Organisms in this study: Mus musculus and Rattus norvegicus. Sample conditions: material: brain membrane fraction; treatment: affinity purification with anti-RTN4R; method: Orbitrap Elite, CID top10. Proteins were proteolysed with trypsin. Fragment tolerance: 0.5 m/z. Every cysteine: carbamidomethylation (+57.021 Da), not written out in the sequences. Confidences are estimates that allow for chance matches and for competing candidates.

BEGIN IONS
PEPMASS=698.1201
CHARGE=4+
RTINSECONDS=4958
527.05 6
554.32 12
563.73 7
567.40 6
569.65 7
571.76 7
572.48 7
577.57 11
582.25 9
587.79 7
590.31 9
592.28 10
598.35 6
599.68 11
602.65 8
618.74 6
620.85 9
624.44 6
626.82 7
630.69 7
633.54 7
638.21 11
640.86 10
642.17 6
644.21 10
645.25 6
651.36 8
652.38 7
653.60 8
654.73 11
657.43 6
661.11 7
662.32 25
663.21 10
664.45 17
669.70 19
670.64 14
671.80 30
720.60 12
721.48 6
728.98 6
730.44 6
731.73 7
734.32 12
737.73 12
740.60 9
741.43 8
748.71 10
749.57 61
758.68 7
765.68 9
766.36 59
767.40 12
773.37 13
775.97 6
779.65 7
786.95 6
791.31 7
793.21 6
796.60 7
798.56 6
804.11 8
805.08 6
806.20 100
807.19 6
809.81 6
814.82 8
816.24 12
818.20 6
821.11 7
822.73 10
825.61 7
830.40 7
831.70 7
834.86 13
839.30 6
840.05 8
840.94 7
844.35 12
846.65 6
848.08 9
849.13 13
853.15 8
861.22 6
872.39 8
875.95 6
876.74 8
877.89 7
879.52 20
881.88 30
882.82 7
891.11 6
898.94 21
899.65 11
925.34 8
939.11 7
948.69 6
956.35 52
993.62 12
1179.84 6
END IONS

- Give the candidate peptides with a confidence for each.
  KSIDAEVRELVTGVLWNLSSCDAVK
Est. probability: 99%
Not ruled out: n/a

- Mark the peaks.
  592.28 is y5; 766.36 is y7 +SS; 879.52 is y8 +L; 993.62 is y9 +N; 644.21 is b6; 899.65 is b8 +VR; 671.80 is b12++; 749.57 is b14++ +GV; 806.20 is b15++ +L; 898.94 is b16++ +W; 956.35 is b17++ +N; 740.60 is b14-H2O++; 662.32 is y6-NH3 or b12-H2O++; 881.88 is y16++ or b24+++; 767.40 is y7 M+1